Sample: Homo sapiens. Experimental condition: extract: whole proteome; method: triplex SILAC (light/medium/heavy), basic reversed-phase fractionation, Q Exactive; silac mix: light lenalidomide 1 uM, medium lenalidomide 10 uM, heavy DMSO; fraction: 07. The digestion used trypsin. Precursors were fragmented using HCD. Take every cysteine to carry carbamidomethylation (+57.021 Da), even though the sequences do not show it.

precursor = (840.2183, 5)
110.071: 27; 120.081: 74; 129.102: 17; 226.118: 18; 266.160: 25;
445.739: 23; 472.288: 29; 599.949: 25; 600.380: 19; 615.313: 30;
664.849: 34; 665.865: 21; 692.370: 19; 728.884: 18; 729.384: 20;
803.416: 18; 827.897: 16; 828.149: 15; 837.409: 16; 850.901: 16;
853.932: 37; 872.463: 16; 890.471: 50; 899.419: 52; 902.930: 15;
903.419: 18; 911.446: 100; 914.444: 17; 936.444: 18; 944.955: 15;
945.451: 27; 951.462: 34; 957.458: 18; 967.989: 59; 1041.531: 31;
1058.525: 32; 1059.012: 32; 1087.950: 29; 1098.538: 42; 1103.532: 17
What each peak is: {"y_4": 472.29, "y_5": 600.38, "y_13++": 803.42, "y_14++": 853.93, "y_15++": 911.45, "y_16++": 967.99, "y_17++": 1041.53, "y_18++": 1098.54, "y_23+++": 914.44, "b_2": 266.16, "b_6": 692.37, "b_8": 890.47, "b_8++": 445.74, "b_11++": 615.31, "b_12++": 664.85, "b_13++": 728.88, "b_17++": 944.96, "b_19++": 1058.53, "y_15-NH3++": 902.93, "b_8-H2O": 872.46, "b_17-NH3++": 936.44, "int. PQ": 226.12, "immonium H": 110.07, "immonium F": 120.08, "b_13++ isotope": 729.38, "b_17++ isotope": 945.45}
Peptide: HKPELSPTPQNVQTDDTLNFLDTCDLHTEHIKPSLR (prob. 0.90)
Modifications: only the fixed ones | Formula: C181H286N52O61S | Calculated monoisotopic mass: 4196.0597 Da | Matched intensity: 71% | Cleavages seen: 15 of 35 | Observed mass: 4196.055 Da | Order not shown by the fragments: H1-K2, P3-S6, P7-T8, P9-N11, T14-T17, C24-I31, P33-R36